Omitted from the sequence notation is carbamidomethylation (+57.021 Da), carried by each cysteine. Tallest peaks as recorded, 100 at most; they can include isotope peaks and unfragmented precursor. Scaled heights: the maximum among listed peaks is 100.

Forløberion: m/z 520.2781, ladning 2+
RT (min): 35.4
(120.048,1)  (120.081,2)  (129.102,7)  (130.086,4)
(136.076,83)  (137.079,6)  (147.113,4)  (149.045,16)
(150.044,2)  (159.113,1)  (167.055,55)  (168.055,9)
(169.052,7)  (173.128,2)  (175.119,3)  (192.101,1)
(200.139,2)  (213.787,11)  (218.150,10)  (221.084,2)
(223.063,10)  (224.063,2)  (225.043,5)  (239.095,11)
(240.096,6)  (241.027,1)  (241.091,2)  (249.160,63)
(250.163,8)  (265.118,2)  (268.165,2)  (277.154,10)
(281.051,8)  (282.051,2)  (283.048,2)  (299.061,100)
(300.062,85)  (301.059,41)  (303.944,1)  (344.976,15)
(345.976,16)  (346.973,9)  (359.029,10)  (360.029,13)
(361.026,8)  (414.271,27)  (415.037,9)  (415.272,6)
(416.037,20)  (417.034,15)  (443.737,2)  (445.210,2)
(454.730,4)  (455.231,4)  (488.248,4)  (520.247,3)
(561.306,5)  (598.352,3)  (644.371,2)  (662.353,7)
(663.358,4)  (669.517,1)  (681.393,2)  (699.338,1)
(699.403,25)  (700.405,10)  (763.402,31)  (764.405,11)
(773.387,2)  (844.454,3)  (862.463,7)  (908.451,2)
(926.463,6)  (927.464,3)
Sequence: LYTTM[+15.9949]PVAK (99%)
Formula: C47H78N10O14S
Calculated monoisotopic mass: 1038.5420 Da
Precursor error: -0.3 ppm
Matched intensity: 40%
Backbone bonds with an ion: 7 of 8
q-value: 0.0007
Taxon: Mus musculus
Measured neutral mass: 1038.542 Da
Residues the ladder does not order: P6-V7
Interpreted peaks: {"147.113": "y1+", "218.150": "y2+", "414.271": "y4+", "561.306": "y5+", "662.353": "y6+", "763.402": "y7+", "926.463": "y8+", "277.154": "b2+", "129.102": "y1-H2O+", "130.086": "y1-NH3+", "200.139": "y2-H2O+", "598.352": "y6-CH4SO+", "699.403": "y7-CH4SO+", "862.463": "y8-CH4SO+", "908.451": "y8-H2O+", "454.730": "y8-H2O++", "249.160": "a2+", "268.165": "int PVA", "445.210": "int TM[+15.9949]PV", "136.076": "immonium Y", "137.079": "immonium Y isotope", "250.163": "a2+ isotope", "415.272": "y4+ isotope", "455.231": "y8-H2O++ isotope", "663.358": "y6+ isotope", "700.405": "y7-CH4SO+ isotope", "764.405": "y7+ isotope", "927.464": "y8+ isotope"}

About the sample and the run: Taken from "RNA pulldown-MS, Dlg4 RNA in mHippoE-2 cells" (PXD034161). The sample analysed here came from Mus musculus. Conditions of this sample: strain: mHippoE-2; material: hippocampal cell line lysate; extract: RNA pulldown, streptavidin-agarose, biotin elution. Proteins were cut into peptides with trypsin. Acquisition was done on Q Exactive HF.